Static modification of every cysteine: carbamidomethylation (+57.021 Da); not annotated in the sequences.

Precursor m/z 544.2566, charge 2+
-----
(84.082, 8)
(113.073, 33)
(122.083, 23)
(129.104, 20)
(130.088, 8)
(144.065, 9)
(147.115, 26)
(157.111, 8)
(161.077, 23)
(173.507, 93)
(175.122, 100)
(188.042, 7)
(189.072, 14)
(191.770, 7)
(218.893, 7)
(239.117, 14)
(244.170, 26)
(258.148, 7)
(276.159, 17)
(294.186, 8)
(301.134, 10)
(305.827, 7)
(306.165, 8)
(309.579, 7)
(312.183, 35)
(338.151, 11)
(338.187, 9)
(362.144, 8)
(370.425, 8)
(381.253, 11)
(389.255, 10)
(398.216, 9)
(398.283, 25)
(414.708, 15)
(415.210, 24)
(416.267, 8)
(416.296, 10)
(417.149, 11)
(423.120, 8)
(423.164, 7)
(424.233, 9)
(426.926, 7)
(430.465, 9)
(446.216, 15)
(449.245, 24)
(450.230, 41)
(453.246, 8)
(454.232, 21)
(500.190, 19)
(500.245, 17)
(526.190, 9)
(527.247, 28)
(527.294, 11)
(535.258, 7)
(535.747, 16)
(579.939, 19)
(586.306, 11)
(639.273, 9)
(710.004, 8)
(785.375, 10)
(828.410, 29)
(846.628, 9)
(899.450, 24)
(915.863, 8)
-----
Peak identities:
y1	175.122
y2	312.183
y3	449.245
y4	586.306
y7	828.410
y7 2+	414.708
y8	899.450
y8 2+	450.230
b2	189.072
b7	639.273
y1-H2O	157.111
a2	161.077
precursor-H2O 2+	535.258
precursor-NH3 2+	535.747
Peptide: GMAGGQHHHR, 0.99
Chemical formula: C43H66N20O12S; Intensity explained: 33%; Species: Saccharomyces cerevisiae

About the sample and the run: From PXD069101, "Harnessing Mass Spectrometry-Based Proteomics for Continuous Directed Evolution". The origin of the sample is Saccharomyces cerevisiae. Experimental condition: method: nano C18 LC, Orbitrap Fusion DDA, label-free. The proteins had been digested by trypsin. Peptides were fragmented with HCD.